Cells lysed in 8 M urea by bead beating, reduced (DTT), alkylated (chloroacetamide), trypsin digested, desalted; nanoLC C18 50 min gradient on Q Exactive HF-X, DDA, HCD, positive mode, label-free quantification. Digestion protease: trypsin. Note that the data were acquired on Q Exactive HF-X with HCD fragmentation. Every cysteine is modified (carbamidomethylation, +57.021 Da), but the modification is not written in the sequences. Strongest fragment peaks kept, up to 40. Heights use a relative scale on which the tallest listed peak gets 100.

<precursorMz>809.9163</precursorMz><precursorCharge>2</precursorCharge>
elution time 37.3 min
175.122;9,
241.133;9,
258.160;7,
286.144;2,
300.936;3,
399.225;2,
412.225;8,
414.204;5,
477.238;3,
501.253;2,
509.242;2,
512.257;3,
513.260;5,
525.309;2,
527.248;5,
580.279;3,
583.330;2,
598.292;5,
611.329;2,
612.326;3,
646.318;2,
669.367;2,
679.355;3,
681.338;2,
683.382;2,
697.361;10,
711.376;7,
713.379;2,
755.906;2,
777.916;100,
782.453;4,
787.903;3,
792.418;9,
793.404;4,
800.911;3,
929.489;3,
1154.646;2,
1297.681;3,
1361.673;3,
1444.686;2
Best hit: TRPVEFQAPGVM(ox)DR
Confidence: probable
Monoisotopic mass: 1617.7933 Da
Intensity explained: 58%
Bonds covered: 4 of 13
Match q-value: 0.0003
Protein match: ATP synthase subunit alpha (atpA, A0A1D2K0N9)
Residues: 126-139
Order not shown by the fragments: T1-R2, P3-E5, F6-A8, P9-D13
Marked peaks: precursor-64^2 at 777.916, y1 at 175.122, b2-17 at 241.133, b2 at 258.160, precursor-18^2 at 800.911, y12 at 1361.673, b8 at 929.489, y12-64 at 1297.681, b5 at 583.330, b13 at 1444.686, y12^2 at 681.338, b6-17 at 713.379